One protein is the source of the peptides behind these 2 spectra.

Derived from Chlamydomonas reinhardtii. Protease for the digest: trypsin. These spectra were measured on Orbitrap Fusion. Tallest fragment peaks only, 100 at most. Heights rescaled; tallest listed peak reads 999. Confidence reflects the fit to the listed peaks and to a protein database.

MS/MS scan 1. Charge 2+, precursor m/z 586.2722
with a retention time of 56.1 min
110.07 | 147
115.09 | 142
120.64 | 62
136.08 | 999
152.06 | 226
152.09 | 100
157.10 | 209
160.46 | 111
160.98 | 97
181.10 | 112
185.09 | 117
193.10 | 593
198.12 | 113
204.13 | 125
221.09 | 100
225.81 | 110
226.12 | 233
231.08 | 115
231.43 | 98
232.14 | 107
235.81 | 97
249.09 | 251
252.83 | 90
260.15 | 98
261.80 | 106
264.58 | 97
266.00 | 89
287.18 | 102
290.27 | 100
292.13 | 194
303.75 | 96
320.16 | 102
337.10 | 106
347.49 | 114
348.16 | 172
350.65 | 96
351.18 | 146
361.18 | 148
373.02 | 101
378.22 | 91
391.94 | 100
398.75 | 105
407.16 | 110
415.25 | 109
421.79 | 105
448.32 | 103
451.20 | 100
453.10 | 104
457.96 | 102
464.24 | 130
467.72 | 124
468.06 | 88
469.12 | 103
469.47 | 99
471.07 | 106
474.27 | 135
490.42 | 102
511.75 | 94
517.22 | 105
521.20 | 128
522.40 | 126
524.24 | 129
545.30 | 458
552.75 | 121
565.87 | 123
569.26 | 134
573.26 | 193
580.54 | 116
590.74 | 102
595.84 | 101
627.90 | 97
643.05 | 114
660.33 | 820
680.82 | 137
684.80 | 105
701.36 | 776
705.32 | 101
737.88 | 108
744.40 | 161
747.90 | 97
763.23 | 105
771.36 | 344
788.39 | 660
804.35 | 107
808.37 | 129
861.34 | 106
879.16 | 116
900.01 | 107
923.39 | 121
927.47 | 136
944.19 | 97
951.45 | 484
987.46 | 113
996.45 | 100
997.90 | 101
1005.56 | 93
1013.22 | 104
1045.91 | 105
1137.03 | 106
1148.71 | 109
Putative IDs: {"GYYQDALEGR": "99%"}
Annotated peaks:
232.14  y2
361.18  y3
474.27  y4
545.30  y5
660.33  y6
788.39  y7
951.45  y8
221.09  b2
771.36  y7-NH3
467.72  y8-NH3++
193.10  a2
407.16  int YQD
136.08  immonium Y

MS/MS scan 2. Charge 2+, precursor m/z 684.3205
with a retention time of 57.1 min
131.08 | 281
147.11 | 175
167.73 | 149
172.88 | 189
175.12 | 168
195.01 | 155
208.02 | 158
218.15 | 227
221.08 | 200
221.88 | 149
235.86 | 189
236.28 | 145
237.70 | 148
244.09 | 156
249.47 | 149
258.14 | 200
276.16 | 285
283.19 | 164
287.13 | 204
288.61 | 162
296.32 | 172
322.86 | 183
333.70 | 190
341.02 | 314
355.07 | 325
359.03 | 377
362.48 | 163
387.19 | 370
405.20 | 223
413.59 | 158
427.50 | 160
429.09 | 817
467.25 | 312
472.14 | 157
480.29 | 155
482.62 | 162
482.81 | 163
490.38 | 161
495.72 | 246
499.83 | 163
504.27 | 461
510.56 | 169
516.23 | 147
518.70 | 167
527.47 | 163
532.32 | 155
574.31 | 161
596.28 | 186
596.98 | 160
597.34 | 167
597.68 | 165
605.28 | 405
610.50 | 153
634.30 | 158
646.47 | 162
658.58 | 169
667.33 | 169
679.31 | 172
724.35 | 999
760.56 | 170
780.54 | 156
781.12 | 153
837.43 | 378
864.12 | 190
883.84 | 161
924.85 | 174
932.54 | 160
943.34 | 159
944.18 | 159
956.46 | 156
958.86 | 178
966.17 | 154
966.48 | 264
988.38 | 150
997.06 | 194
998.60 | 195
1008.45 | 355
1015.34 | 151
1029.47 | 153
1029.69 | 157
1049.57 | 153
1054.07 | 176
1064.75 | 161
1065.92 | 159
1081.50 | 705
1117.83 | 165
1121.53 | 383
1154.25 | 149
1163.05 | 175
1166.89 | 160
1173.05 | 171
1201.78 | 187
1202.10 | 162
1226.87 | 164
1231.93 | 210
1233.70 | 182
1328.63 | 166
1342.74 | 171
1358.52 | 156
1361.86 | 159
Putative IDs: {"SAQDELGYVEEK": "99%"}
Annotated peaks:
147.11  y1
276.16  y2
405.20  y3
504.27  y4
667.33  y5
724.35  y6
837.43  y7
966.48  y8
1081.50  y9
605.28  y10++
287.13  b3
258.14  y2-H2O
387.19  y3-H2O
596.28  y10-H2O++
131.08  a2

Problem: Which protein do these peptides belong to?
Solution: Geranylgeranyl transferase type-2 subunit alpha (CHLRE_07g339350v5, A0A2K3DKE7).

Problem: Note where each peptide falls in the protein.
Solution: SAQDELGYVEEK (158-169), GYYQDALEGR (405-414).

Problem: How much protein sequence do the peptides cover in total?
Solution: The coverage comes to 22 of 425 residues, or 5%.